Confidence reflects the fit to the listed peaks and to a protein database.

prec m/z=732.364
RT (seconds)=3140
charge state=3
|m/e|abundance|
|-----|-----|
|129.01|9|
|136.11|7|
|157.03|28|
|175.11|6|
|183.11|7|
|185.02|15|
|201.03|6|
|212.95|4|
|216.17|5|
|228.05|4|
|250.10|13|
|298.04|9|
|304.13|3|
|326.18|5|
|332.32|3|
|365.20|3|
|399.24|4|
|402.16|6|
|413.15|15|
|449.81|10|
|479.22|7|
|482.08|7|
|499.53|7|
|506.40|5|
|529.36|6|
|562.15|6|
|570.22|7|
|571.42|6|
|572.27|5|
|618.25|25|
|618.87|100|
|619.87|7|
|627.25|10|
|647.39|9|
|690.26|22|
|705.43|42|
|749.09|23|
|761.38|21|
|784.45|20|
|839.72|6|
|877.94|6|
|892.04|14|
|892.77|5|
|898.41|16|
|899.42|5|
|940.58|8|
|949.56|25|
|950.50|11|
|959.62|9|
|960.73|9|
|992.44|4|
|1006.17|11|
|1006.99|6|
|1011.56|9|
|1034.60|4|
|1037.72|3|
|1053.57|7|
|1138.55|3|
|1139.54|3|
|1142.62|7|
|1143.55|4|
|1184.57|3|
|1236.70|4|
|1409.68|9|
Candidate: SPLDSQASPGLMLHAGAATSQR
Chance of being right: 99%
Modified residues: none
Calculated monoisotopic mass: 2194.0801 Da
Backbone bonds with an ion: 13 of 21
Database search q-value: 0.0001
From protein: 3',5'-cyclic-AMP phosphodiesterase 4A (Pde4a, O89084)
Species: Mus musculus
Precursor neutral mass: 2194.070 Da
Identified fragments:
157.03: a2 or y1-H2O
175.11: y1
185.02: b2
298.04: b3
413.15: b4
449.81: y9++
482.08: b5-H2O
506.40: y10++
562.15: y5
690.26: y7
705.43: y14++
749.09: y15++
761.38: y8
784.45: y16++
892.04: y18++
898.41: y9
899.42: y9 13C
949.56: y19++
1006.17: y20++
1011.56: y10
1053.57: b11
1142.62: y11
1143.55: y11 13C
1184.57: b12
1409.68: y14

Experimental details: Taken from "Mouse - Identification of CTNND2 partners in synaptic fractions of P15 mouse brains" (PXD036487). Source species: Mus musculus. The study seeks binding partners of the synaptic protein CTNND2 (delta-catenin) in developing synapses. Synaptic membrane fractions from postnatal day 15 mouse brains were immunoprecipitated with an anti-CTNND2 antibody or control rabbit IgG, and the bound proteins were identified by LC-MS/MS. The sample: strain: Swiss; material: brain synaptic membrane fraction; time: postnatal day 15. Digested with trypsin. The peptide ions were fragmented by HCD; the mass spectrometer was Orbitrap Fusion. Fragment masses are of low resolution, good to about 0.5 m/z.